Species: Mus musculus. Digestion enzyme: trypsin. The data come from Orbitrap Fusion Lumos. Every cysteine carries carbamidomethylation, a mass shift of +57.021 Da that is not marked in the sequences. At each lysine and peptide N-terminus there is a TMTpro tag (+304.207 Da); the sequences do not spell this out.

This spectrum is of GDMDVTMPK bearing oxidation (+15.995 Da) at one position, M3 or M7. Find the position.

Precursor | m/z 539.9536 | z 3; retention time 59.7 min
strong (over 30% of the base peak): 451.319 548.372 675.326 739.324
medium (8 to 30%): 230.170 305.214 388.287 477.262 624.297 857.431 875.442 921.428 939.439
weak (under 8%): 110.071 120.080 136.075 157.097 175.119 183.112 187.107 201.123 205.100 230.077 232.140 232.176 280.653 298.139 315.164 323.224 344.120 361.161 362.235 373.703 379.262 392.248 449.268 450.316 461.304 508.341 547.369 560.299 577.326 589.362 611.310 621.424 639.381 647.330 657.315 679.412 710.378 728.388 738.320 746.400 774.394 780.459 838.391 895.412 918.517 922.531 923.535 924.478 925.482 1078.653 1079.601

M3 is the modified position, so the peptide reads GDM(+15.99)DVTMPK. M3, not M7, is consistent with b3+ at 624.297, b4+ at 739.324 and b6+ at 939.439.

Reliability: 99%
Peak assignments: 451.319 [y1+] | 548.372 [y2+] | 679.412 [y3+] | 780.459 [y4+] | 362.235 [b1+] | 477.262 [b2+] | 624.297 [b3+] | 739.324 [b4+] | 838.391 [b5+] | 939.439 [b6+] | 560.299 [b3-CH4SO+] | 675.326 [b4-CH4SO+] | 774.394 [b5-CH4SO+] | 875.442 [b6-CH4SO+] | 921.428 [b6-H2O+] | 449.268 [a2+] | 183.112 [internal VT-H2O] | 201.123 [internal VT] | 305.214 [cleaved tag]